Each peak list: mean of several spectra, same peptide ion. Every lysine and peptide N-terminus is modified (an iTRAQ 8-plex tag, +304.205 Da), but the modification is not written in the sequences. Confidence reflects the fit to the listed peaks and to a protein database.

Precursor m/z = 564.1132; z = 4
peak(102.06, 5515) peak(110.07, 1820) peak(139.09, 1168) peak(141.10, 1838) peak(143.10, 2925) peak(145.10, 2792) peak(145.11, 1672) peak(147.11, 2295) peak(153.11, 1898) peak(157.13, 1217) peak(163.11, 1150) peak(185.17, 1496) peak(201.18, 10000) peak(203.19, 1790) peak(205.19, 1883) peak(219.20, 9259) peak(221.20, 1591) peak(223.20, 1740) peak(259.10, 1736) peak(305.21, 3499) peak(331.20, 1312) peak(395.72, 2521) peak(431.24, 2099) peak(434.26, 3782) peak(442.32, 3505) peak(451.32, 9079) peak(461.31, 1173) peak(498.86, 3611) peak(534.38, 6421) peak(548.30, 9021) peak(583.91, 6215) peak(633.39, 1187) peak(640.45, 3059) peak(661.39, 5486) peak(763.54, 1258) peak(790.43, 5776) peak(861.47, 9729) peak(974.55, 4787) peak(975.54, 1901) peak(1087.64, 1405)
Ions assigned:
451.32  y1 +K
442.32  y2^2 +K
498.86  y3^2 +L
534.38  y4^2 +A
583.91  y5^2 +V
640.45  y6^2 +L
434.26  b1 +E
548.30  b2 +N
661.39  b3 +L
790.43  b4 +E
861.47  b5 +A
974.55  b6 +L
1087.64  b7 +L
633.39  a3
102.06  imm(E)
305.21  cleaved tag
Ranking:
#1 ENLEALLVALKK (0.99)
Modifications: only the fixed ones | Molecular formula: C82[13C]21H181N24[15N]3O27 | Calculated mass: 2252.4236 Da | Backbone bonds with an ion: 11 of 11 | Species: Escherichia coli

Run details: Sample species: Escherichia coli. The fragmentation method was HCD.